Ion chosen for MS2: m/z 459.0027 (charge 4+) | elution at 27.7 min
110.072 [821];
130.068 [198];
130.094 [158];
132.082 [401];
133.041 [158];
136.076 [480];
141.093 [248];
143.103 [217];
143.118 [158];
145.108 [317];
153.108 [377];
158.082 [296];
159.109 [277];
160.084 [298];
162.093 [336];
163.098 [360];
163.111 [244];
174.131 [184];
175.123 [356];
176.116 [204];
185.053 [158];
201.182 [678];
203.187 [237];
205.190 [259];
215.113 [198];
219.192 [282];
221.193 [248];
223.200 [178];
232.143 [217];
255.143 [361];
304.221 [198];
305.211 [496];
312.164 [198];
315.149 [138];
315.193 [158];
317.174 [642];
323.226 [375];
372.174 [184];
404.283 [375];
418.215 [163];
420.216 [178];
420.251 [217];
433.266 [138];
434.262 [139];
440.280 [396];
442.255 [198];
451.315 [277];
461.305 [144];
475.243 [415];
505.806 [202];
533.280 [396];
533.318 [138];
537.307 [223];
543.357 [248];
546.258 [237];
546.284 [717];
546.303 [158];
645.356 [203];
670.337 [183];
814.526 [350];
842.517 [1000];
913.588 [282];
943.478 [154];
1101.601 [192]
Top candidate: [+304.2054]-VRPGQVC[+57.0215]SVAGWGR (0.90)
PTMs: an iTRAQ 8-plex tag on the N-terminus and carbamidomethylation on C7
Formula: C72[13C]7H129N26[15N]O21S
Precursor mass error: +1.9 ppm
Intensity explained: 22%
Bonds covered: 8 of 13
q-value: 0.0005
Precursor neutral mass: 1831.982 Da
Fragment matches: 215.113 (y2-NH3), 232.143 (y2), 404.283 (b1), 418.215 (y3), 475.243 (y4), 543.357 (b2-NH3), 546.284 (y5), 645.356 (y6), 814.526 (a5), 842.517 (b5), 1101.601 (b7)

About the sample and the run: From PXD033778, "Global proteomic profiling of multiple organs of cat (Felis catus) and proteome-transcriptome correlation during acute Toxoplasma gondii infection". This one is from Felis catus. Sample details: time: 7 days post-infection. Proteins were proteolysed with trypsin. The measurements were made on TripleTOF 5600.